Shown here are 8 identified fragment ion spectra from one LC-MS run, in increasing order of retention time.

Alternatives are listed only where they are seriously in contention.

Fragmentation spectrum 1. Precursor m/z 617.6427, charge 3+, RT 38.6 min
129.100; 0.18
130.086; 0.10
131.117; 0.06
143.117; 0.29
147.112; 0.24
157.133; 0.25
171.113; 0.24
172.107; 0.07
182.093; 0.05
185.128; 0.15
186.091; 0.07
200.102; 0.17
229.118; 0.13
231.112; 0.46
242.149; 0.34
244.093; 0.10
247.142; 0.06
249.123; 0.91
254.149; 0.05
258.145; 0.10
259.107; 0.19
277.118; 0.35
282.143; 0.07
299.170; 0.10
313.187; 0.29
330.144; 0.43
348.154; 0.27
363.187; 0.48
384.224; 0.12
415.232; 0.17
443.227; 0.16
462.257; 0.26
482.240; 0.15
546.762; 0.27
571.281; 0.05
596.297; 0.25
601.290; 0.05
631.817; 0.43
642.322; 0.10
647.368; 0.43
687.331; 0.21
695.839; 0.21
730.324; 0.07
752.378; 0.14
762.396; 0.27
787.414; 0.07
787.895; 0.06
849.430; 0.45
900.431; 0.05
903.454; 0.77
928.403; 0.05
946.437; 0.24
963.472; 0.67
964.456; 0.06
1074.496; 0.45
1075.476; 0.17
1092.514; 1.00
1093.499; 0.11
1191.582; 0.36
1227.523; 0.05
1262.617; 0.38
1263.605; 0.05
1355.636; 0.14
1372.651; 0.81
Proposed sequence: EFALQAVENSDGKVSEK
How sure: very strong
Calculated mass: 1849.9058 Da
Intensity explained: 78%
Peak labels:
129.100; 0.18 n/a
130.086; 0.10 y1-NH3
131.117; 0.06 n/a
143.117; 0.29 int AV-CO
147.112; 0.24 y1
157.133; 0.25 int AL-CO
171.113; 0.24 int AV
172.107; 0.07 int QA-CO
182.093; 0.05 n/a
185.128; 0.15 int AL
186.091; 0.07 n/a
200.102; 0.17 int QA
229.118; 0.13 int VE
231.112; 0.46 n/a
242.149; 0.34 int LQ
244.093; 0.10 int EN
247.142; 0.06 n/a
249.123; 0.91 a2
254.149; 0.05 n/a
258.145; 0.10 y2-H2O
259.107; 0.19 b2-H2O
277.118; 0.35 b2
282.143; 0.07 n/a
299.170; 0.10 int QAV
313.187; 0.29 int ALQ
330.144; 0.43 b3-H2O
348.154; 0.27 b3
363.187; 0.48 y3
384.224; 0.12 int ALQA
415.232; 0.17 n/a
443.227; 0.16 b4-H2O
462.257; 0.26 y4
482.240; 0.15 y9²⁺
546.762; 0.27 y10²⁺
571.281; 0.05 b5-H2O
596.297; 0.25 y11²⁺
601.290; 0.05 n/a
631.817; 0.43 y12²⁺
642.322; 0.10 b6-H2O
647.368; 0.43 y6
687.331; 0.21 y13-NH3²⁺
695.839; 0.21 y13²⁺
730.324; 0.07 n/a
752.378; 0.14 y14²⁺
762.396; 0.27 y7
787.414; 0.07 n/a
787.895; 0.06 y15²⁺
849.430; 0.45 y8
900.431; 0.05 n/a
903.454; 0.77 n/a
928.403; 0.05 n/a
946.437; 0.24 y9-NH3
963.472; 0.67 y9
964.456; 0.06 n/a
1074.496; 0.45 y10-H2O
1075.476; 0.17 y10-NH3
1092.514; 1.00 y10
1093.499; 0.11 n/a
1191.582; 0.36 y11
1227.523; 0.05 n/a
1262.617; 0.38 y12
1263.605; 0.05 n/a
1355.636; 0.14 n/a
1372.651; 0.81 n/a

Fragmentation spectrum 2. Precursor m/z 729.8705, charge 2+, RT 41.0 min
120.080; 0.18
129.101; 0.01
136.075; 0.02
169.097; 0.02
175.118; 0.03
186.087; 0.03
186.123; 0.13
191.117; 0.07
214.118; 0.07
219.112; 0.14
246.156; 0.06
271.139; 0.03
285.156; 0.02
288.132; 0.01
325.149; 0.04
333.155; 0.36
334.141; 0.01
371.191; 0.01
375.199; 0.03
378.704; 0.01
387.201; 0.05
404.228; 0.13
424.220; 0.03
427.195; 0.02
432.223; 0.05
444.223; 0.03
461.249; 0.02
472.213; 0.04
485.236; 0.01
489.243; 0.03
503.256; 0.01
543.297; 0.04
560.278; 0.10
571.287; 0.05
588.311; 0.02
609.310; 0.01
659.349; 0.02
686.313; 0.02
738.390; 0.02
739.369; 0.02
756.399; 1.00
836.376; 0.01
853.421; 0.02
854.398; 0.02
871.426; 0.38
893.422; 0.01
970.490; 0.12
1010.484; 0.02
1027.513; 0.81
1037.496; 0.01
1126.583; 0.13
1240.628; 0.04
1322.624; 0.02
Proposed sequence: FANVGVDPVGQEAR
How sure: very strong
Calculated mass: 1457.7263 Da
Intensity explained: 92%
Peak labels:
120.080; 0.18 imm. F
129.101; 0.01 n/a
136.075; 0.02 n/a
169.097; 0.02 n/a
175.118; 0.03 y1
186.087; 0.03 int AN
186.123; 0.13 int NV-CO
191.117; 0.07 a2
214.118; 0.07 int NV
219.112; 0.14 b2
246.156; 0.06 y2
271.139; 0.03 int NVG
285.156; 0.02 int ANV
288.132; 0.01 n/a
325.149; 0.04 n/a
333.155; 0.36 b3
334.141; 0.01 n/a
371.191; 0.01 int VGVD
375.199; 0.03 y3
378.704; 0.01 y7²⁺
387.201; 0.05 n/a
404.228; 0.13 a4
424.220; 0.03 n/a
427.195; 0.02 n/a
432.223; 0.05 b4
444.223; 0.03 n/a
461.249; 0.02 a5
472.213; 0.04 b5-NH3
485.236; 0.01 n/a
489.243; 0.03 b5
503.256; 0.01 y4
543.297; 0.04 n/a
560.278; 0.10 y5
571.287; 0.05 b6-NH3
588.311; 0.02 b6
609.310; 0.01 n/a
659.349; 0.02 y6
686.313; 0.02 b7-NH3
738.390; 0.02 y7-H2O
739.369; 0.02 y7-NH3
756.399; 1.00 y7
836.376; 0.01 n/a
853.421; 0.02 y8-H2O
854.398; 0.02 y8-NH3
871.426; 0.38 y8
893.422; 0.01 n/a
970.490; 0.12 y9
1010.484; 0.02 y10-NH3
1027.513; 0.81 y10
1037.496; 0.01 n/a
1126.583; 0.13 y11
1240.628; 0.04 y12
1322.624; 0.02 n/a

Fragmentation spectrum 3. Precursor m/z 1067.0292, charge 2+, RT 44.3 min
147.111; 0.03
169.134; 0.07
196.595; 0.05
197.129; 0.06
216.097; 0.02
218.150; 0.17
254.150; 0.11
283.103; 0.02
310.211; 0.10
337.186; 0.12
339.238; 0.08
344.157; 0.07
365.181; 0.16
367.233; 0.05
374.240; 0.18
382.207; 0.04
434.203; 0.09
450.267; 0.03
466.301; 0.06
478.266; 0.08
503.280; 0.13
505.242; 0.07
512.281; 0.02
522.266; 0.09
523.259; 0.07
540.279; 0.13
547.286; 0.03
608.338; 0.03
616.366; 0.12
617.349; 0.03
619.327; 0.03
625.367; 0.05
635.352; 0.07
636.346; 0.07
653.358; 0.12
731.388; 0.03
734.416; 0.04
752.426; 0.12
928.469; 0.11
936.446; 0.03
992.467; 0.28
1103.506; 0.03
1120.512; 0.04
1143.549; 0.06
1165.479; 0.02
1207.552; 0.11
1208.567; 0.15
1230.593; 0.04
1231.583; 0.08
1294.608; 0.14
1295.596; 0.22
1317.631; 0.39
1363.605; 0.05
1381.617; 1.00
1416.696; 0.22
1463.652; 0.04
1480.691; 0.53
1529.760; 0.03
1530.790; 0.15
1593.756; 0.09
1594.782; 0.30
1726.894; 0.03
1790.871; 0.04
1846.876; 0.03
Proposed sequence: ASQGPVIVSSSQGGM[+15.9949]DIEGVAK
How sure: very strong
Calculated mass: 2132.0419 Da
Intensity explained: 66%
Peak labels:
147.111; 0.03 y1
169.134; 0.07 int PV-CO
196.595; 0.05 n/a
197.129; 0.06 int PV
216.097; 0.02 int SQ
218.150; 0.17 y2
254.150; 0.11 int GPV
283.103; 0.02 n/a
310.211; 0.10 int PVI
337.186; 0.12 n/a
339.238; 0.08 n/a
344.157; 0.07 b4
365.181; 0.16 n/a
367.233; 0.05 int GPVI
374.240; 0.18 y4
382.207; 0.04 int QGPV
434.203; 0.09 n/a
450.267; 0.03 n/a
466.301; 0.06 n/a
478.266; 0.08 n/a
503.280; 0.13 y5
505.242; 0.07 n/a
512.281; 0.02 a6
522.266; 0.09 b6-H2O
523.259; 0.07 b6-NH3
540.279; 0.13 b6
547.286; 0.03 n/a
608.338; 0.03 n/a
616.366; 0.12 y6
617.349; 0.03 n/a
619.327; 0.03 n/a
625.367; 0.05 a7
635.352; 0.07 b7-H2O
636.346; 0.07 b7-NH3
653.358; 0.12 b7
731.388; 0.03 y7
734.416; 0.04 b8-H2O
752.426; 0.12 b8
928.469; 0.11 y10-CH4SO
936.446; 0.03 n/a
992.467; 0.28 y10
1103.506; 0.03 y11-NH3
1120.512; 0.04 y11
1143.549; 0.06 n/a
1165.479; 0.02 n/a
1207.552; 0.11 y12
1208.567; 0.15 n/a
1230.593; 0.04 y13-CH4SO
1231.583; 0.08 n/a
1294.608; 0.14 y13
1295.596; 0.22 n/a
1317.631; 0.39 n/a
1363.605; 0.05 y14-H2O
1381.617; 1.00 y14
1416.696; 0.22 y15-CH4SO
1463.652; 0.04 y15-NH3
1480.691; 0.53 y15
1529.760; 0.03 n/a
1530.790; 0.15 n/a
1593.756; 0.09 y16
1594.782; 0.30 n/a
1726.894; 0.03 n/a
1790.871; 0.04 n/a
1846.876; 0.03 n/a

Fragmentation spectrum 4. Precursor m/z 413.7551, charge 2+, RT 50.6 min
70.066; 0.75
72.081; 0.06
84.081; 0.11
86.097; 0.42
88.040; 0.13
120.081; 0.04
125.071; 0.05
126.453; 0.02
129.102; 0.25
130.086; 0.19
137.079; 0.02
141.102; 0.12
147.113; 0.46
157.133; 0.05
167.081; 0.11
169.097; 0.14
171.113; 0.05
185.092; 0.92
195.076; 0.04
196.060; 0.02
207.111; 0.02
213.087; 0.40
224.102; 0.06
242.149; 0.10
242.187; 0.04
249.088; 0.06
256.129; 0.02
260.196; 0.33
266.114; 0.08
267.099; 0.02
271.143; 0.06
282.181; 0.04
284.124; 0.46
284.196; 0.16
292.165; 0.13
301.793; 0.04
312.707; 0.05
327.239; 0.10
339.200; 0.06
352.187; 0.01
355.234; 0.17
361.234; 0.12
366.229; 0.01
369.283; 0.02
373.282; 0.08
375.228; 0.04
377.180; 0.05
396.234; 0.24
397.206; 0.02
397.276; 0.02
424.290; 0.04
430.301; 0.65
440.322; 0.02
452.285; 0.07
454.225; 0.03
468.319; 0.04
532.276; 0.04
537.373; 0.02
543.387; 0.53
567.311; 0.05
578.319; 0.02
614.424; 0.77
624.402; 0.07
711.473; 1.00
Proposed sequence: DPALGLLK
How sure: very strong
Calculated mass: 825.4960 Da
Intensity explained: 84%
Peak labels:
70.066; 0.75 imm. P
72.081; 0.06 n/a
84.081; 0.11 imm. K-NH3
86.097; 0.42 imm. L/I
88.040; 0.13 a1
120.081; 0.04 n/a
125.071; 0.05 n/a
126.453; 0.02 n/a
129.102; 0.25 y1-H2O
130.086; 0.19 y1-NH3
137.079; 0.02 n/a
141.102; 0.12 int PA-CO
147.113; 0.46 y1
157.133; 0.05 n/a
167.081; 0.11 n/a
169.097; 0.14 int PA
171.113; 0.05 int LG
185.092; 0.92 a2
195.076; 0.04 b2-H2O
196.060; 0.02 n/a
207.111; 0.02 n/a
213.087; 0.40 b2
224.102; 0.06 n/a
242.149; 0.10 int ALG
242.187; 0.04 y2-H2O
249.088; 0.06 n/a
256.129; 0.02 a3
260.196; 0.33 y2
266.114; 0.08 b3-H2O
267.099; 0.02 n/a
271.143; 0.06 n/a
282.181; 0.04 int PAL
284.124; 0.46 b3
284.196; 0.16 int LGL
292.165; 0.13 n/a
301.793; 0.04 n/a
312.707; 0.05 n/a
327.239; 0.10 n/a
339.200; 0.06 int PALG
352.187; 0.01 n/a
355.234; 0.17 int ALGL
361.234; 0.12 n/a
366.229; 0.01 n/a
369.283; 0.02 n/a
373.282; 0.08 y3
375.228; 0.04 n/a
377.180; 0.05 n/a
396.234; 0.24 n/a
397.206; 0.02 b4
397.276; 0.02 n/a
424.290; 0.04 n/a
430.301; 0.65 y4
440.322; 0.02 n/a
452.285; 0.07 int PALGL
454.225; 0.03 b5
468.319; 0.04 n/a
532.276; 0.04 n/a
537.373; 0.02 n/a
543.387; 0.53 y5
567.311; 0.05 b6
578.319; 0.02 n/a
614.424; 0.77 y6
624.402; 0.07 n/a
711.473; 1.00 y7

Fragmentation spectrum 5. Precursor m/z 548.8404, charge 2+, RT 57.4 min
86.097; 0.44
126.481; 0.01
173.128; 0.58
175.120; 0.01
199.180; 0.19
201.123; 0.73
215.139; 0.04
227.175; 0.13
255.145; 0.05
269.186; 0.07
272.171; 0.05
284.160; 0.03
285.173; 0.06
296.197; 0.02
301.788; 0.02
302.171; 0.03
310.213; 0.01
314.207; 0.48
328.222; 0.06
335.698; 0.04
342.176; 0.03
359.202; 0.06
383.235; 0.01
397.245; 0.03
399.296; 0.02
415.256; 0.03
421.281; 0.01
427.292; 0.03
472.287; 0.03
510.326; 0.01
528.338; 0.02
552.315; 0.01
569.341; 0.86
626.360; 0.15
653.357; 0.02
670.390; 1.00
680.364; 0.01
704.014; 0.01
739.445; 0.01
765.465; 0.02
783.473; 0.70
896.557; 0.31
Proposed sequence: SLLITPISPR
How sure: very strong
Calculated mass: 1095.6652 Da
Intensity explained: 93%
Peak labels:
86.097; 0.44 imm. L/I
126.481; 0.01 n/a
173.128; 0.58 a2
175.120; 0.01 y1
199.180; 0.19 int LL-CO
201.123; 0.73 b2
215.139; 0.04 int IT
227.175; 0.13 int LL
255.145; 0.05 y2-NH3
269.186; 0.07 n/a
272.171; 0.05 y2
284.160; 0.03 n/a
285.173; 0.06 y5²⁺
296.197; 0.02 b3-H2O
301.788; 0.02 n/a
302.171; 0.03 n/a
310.213; 0.01 int LIT-H2O
314.207; 0.48 b3
328.222; 0.06 int LIT
335.698; 0.04 y6²⁺
342.176; 0.03 y3-NH3
359.202; 0.06 y3
383.235; 0.01 y7-H2O²⁺
397.245; 0.03 n/a
399.296; 0.02 a4
415.256; 0.03 n/a
421.281; 0.01 n/a
427.292; 0.03 b4
472.287; 0.03 y4
510.326; 0.01 b5-H2O
528.338; 0.02 b5
552.315; 0.01 y5-NH3
569.341; 0.86 y5
626.360; 0.15 n/a
653.357; 0.02 y6-NH3
670.390; 1.00 y6
680.364; 0.01 n/a
704.014; 0.01 n/a
739.445; 0.01 n/a
765.465; 0.02 y7-H2O
783.473; 0.70 y7
896.557; 0.31 y8

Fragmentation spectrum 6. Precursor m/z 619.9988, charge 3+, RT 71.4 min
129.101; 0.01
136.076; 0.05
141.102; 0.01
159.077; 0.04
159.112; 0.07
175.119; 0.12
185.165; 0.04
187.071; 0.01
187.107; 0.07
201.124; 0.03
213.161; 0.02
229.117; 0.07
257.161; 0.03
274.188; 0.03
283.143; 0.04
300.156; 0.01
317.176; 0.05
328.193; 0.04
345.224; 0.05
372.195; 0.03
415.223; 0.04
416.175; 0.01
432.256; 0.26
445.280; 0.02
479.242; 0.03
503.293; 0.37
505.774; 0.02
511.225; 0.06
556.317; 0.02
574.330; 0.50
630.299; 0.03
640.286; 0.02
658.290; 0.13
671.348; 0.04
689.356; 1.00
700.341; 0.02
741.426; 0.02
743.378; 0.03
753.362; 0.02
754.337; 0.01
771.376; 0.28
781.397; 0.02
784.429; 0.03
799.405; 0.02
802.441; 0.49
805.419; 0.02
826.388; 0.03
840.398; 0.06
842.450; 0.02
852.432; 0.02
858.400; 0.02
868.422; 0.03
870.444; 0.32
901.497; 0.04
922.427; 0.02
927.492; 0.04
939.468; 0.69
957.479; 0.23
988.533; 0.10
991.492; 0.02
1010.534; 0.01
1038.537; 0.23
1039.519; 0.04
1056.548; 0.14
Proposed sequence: ASTNHFLVSVLDAASAVR
How sure: very strong
Calculated mass: 1856.9745 Da
Intensity explained: 89%
Peak labels:
129.101; 0.01 n/a
136.076; 0.05 n/a
141.102; 0.01 n/a
159.077; 0.04 b2
159.112; 0.07 int VS-CO
175.119; 0.12 y1
185.165; 0.04 int LV-CO
187.071; 0.01 int DA
187.107; 0.07 int VS
201.124; 0.03 int LD-CO
213.161; 0.02 int LV
229.117; 0.07 int LD
257.161; 0.03 y2-NH3
274.188; 0.03 y2
283.143; 0.04 n/a
300.156; 0.01 int LDA
317.176; 0.05 n/a
328.193; 0.04 n/a
345.224; 0.05 y3
372.195; 0.03 n/a
415.223; 0.04 n/a
416.175; 0.01 n/a
432.256; 0.26 y4
445.280; 0.02 n/a
479.242; 0.03 b9²⁺
503.293; 0.37 y5
505.774; 0.02 n/a
511.225; 0.06 b5
556.317; 0.02 y6-H2O
574.330; 0.50 y6
630.299; 0.03 a6
640.286; 0.02 b6-H2O
658.290; 0.13 b6
671.348; 0.04 y7-H2O
689.356; 1.00 y7
700.341; 0.02 n/a
741.426; 0.02 n/a
743.378; 0.03 a7
753.362; 0.02 b7-H2O
754.337; 0.01 n/a
771.376; 0.28 b7
781.397; 0.02 n/a
784.429; 0.03 y8-H2O
799.405; 0.02 n/a
802.441; 0.49 y8
805.419; 0.02 n/a
826.388; 0.03 n/a
840.398; 0.06 n/a
842.450; 0.02 a8
852.432; 0.02 b8-H2O
858.400; 0.02 n/a
868.422; 0.03 n/a
870.444; 0.32 b8
901.497; 0.04 n/a
922.427; 0.02 n/a
927.492; 0.04 n/a
939.468; 0.69 b9-H2O
957.479; 0.23 b9
988.533; 0.10 y10
991.492; 0.02 n/a
1010.534; 0.01 n/a
1038.537; 0.23 b10-H2O
1039.519; 0.04 b10-NH3
1056.548; 0.14 b10

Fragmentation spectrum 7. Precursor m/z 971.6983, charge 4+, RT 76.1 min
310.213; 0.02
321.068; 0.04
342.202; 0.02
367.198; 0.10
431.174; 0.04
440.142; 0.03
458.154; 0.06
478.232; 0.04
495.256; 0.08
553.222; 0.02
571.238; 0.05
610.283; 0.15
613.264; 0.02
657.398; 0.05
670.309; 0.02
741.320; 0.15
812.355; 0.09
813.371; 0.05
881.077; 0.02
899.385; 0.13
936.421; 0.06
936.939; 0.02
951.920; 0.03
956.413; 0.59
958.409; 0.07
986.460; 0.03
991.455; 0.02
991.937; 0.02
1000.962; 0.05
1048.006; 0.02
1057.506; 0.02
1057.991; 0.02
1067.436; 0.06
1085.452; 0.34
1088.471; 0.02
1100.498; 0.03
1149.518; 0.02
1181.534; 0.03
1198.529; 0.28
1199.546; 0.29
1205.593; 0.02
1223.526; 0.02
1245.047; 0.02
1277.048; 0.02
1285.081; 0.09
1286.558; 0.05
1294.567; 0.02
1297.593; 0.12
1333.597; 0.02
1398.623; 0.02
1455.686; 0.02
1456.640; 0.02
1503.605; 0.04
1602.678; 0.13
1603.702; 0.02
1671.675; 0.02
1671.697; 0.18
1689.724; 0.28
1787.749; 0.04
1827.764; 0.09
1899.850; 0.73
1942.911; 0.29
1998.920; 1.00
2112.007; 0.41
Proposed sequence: C[+57.0215]C[+57.0215]KPGGWIEHYDVSPLVLSDDGTVLEGSAMDQYGK
How sure: very strong
Calculated mass: 3882.7539 Da
Intensity explained: 76%
Peak labels:
310.213; 0.02 int PLV
321.068; 0.04 b2
342.202; 0.02 int VLE
367.198; 0.10 y3
431.174; 0.04 int LSDD
440.142; 0.03 n/a
458.154; 0.06 n/a
478.232; 0.04 y4-NH3
495.256; 0.08 y4
553.222; 0.02 n/a
571.238; 0.05 n/a
610.283; 0.15 y5
613.264; 0.02 b10²⁺
657.398; 0.05 n/a
670.309; 0.02 n/a
741.320; 0.15 y6
812.355; 0.09 y7
813.371; 0.05 n/a
881.077; 0.02 n/a
899.385; 0.13 y8
936.421; 0.06 n/a
936.939; 0.02 n/a
951.920; 0.03 n/a
956.413; 0.59 y9
958.409; 0.07 n/a
986.460; 0.03 n/a
991.455; 0.02 b17-NH3²⁺
991.937; 0.02 n/a
1000.962; 0.05 n/a
1048.006; 0.02 b18-NH3²⁺
1057.506; 0.02 n/a
1057.991; 0.02 n/a
1067.436; 0.06 y10-H2O
1085.452; 0.34 y10
1088.471; 0.02 b9
1100.498; 0.03 n/a
1149.518; 0.02 n/a
1181.534; 0.03 y11-NH3
1198.529; 0.28 y11
1199.546; 0.29 n/a
1205.593; 0.02 n/a
1223.526; 0.02 n/a
1245.047; 0.02 n/a
1277.048; 0.02 n/a
1285.081; 0.09 b23-H2O²⁺
1286.558; 0.05 n/a
1294.567; 0.02 n/a
1297.593; 0.12 y12
1333.597; 0.02 n/a
1398.623; 0.02 n/a
1455.686; 0.02 y14
1456.640; 0.02 n/a
1503.605; 0.04 b12
1602.678; 0.13 b13
1603.702; 0.02 n/a
1671.675; 0.02 n/a
1671.697; 0.18 b14-H2O
1689.724; 0.28 b14
1787.749; 0.04 n/a
1827.764; 0.09 n/a
1899.850; 0.73 b16
1942.911; 0.29 n/a
1998.920; 1.00 b17
2112.007; 0.41 b18

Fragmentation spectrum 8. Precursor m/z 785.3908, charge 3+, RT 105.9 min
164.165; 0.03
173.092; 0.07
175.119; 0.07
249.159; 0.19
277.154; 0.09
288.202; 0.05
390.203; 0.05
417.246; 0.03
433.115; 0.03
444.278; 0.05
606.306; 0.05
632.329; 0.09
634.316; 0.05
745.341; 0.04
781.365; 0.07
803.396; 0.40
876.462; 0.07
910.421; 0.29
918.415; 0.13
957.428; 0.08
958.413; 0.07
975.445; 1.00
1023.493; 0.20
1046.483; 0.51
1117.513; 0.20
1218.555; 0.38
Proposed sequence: LYEDLFELITAAGDGNSQELR
How sure: very strong
Calculated mass: 2353.1438 Da
Intensity explained: 95%
Peak labels:
164.165; 0.03 n/a
173.092; 0.07 int TA
175.119; 0.07 y1
249.159; 0.19 a2
277.154; 0.09 b2
288.202; 0.05 y2
390.203; 0.05 int LFE
417.246; 0.03 y3
433.115; 0.03 n/a
444.278; 0.05 n/a
606.306; 0.05 a5
632.329; 0.09 y5
634.316; 0.05 b5
745.341; 0.04 n/a
781.365; 0.07 b6
803.396; 0.40 y7
876.462; 0.07 n/a
910.421; 0.29 b7
918.415; 0.13 y8
957.428; 0.08 y9-H2O
958.413; 0.07 y9-NH3
975.445; 1.00 y9
1023.493; 0.20 b8
1046.483; 0.51 y10
1117.513; 0.20 y11
1218.555; 0.38 y12

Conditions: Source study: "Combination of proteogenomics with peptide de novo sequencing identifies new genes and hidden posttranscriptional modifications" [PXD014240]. The sample originates from Sordaria macrospora. Recorded for this sample: strain: R19027 (wild type); genotype: wild type; genome: PRJNA391581; material: mycelium; time: 7 days; medium: BMM liquid medium; method: trypsin digestion, pH 8. The proteins had been digested by trypsin.